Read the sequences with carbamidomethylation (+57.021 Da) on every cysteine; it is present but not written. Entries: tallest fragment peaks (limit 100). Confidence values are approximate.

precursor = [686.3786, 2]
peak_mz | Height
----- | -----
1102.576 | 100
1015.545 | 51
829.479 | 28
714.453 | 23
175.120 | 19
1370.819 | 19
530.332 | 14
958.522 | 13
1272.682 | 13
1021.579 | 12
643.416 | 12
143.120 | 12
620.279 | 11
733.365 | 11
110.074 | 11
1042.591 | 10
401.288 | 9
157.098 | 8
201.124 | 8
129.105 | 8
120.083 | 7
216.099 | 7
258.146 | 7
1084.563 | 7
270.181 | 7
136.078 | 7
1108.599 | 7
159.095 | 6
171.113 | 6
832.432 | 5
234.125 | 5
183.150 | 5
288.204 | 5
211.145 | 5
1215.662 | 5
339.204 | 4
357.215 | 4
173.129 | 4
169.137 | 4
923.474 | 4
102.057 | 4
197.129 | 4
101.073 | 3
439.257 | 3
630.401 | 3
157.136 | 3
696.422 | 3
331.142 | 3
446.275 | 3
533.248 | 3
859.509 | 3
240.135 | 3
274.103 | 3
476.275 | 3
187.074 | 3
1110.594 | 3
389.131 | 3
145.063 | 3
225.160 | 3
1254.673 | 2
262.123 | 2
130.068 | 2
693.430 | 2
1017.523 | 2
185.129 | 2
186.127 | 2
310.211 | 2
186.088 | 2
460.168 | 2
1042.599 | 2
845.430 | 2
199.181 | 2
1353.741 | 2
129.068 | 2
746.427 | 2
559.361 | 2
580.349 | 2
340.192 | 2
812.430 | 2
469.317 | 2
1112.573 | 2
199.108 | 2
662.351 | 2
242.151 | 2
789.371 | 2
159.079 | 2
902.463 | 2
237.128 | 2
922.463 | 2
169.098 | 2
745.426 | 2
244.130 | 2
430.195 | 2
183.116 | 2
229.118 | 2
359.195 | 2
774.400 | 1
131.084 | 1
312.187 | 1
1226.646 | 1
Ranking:
1. VGISGEDAIELLR	99%
Modified residues: none; Chemical formula: C59H102N16O21; Calculated mass: 1370.7405 Da; Error: +1.5 ppm; Bond coverage: 12 of 12; Protein match: Inosine-5'-monophosphate dehydrogenase (guaB2, A0ABY3Z4R1); Observed mass: 1370.743 Da; Residues the ladder does not order: none
Fragment annotation: a2 (129.105), b2 (157.098), internal GI (171.113), internal IS-CO (173.129), y1 (175.120), internal AI (185.129), internal IS (201.124), internal GIS-H2O (240.135), internal GIS (258.146), b3 (270.181), internal SGE (274.103), y2 (288.204), b4-H2O (339.204), b4 (357.215), internal SGED (389.131), y3 (401.288), y4 (530.332), y5 (643.416), y6 (714.453), y7 (829.479), y8 (958.522), y9 (1015.545), b11 (1084.563), y10 (1102.576), y11 (1215.662), y12-H2O (1254.673), y12 (1272.682)

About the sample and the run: Sample organism: Streptomyces rimosus subsp. rimosus. The sample: material: cells. The digest was prepared with trypsin. Acquisition was done on Q Exactive HF. Peaks come from MaxQuant's processed lists, in which most multiply charged fragments are given as 1+.